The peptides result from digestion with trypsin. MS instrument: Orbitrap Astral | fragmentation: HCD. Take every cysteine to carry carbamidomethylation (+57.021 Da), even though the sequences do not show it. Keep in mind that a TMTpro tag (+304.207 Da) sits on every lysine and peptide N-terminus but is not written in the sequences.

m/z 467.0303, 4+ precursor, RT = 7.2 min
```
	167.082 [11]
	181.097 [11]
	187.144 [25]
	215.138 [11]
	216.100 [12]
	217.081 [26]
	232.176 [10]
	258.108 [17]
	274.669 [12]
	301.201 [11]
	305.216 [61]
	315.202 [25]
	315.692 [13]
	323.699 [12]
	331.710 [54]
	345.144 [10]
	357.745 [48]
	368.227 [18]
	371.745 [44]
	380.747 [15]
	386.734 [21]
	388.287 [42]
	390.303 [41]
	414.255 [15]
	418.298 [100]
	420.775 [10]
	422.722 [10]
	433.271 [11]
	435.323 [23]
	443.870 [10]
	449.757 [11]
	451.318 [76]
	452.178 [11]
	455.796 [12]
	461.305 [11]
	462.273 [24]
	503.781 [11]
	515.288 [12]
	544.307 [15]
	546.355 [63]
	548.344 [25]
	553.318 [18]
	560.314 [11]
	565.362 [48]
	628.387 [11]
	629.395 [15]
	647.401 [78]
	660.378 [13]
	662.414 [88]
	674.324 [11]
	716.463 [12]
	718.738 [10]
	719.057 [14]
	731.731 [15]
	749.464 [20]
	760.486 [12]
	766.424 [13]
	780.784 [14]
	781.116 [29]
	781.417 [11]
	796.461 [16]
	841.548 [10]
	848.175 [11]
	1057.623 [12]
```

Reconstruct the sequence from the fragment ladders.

Precursor record: m/z 467.0303 | charge 4+ | neutral mass 1864.092 Da.

In the y series, reading runs from the C-terminus and begins at water plus a proton (19.018):
y1 451.318: +432.300 = K(+304.21)
y2 565.362: +114.044 = N
y3 662.414: +97.052 = P
Remainder from the last y ion to MH+: 1202.69 = a gap, left open

b series from the N-terminal end, starting value H+ (1.007):
b1 418.298: +417.291 = L/I with the terminal +304.21
b2 546.355: +128.057 = Q
b3 647.401: +101.046 = T
b4 760.486: +113.085 = L/I

The complement of y 662.414 lies 443.21 from b 760.486: a gap, left open

From these steps alone: LQTL(443.21 Da)PNK. Read L as L or I.

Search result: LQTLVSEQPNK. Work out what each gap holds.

Gap 443.21 -> VSEQ (443.202)
Calculated mass 1864.092 Da; observed 1864.092 Da.

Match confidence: 0.99
Labelled peaks: 187.14 -> int(TL-CO) | 215.14 -> int(TL) | 217.08 -> int(SE) | 258.11 -> int(EQ) | 274.67 -> y2-NH3 2+ | 305.22 -> intact tag | 331.71 -> y3 2+ | 390.30 -> a1 | 418.30 -> b1 | 451.32 -> y1 | 503.78 -> y6 2+ | 544.31 -> y7-H2O 2+ | 546.36 -> b2 | 565.36 -> y2 | 629.40 -> b3-H2O | 647.40 -> b3 | 660.38 -> y9 2+ | 662.41 -> y3 | 760.49 -> b4 | 841.55 -> b5-H2O | 1057.62 -> b7-H2O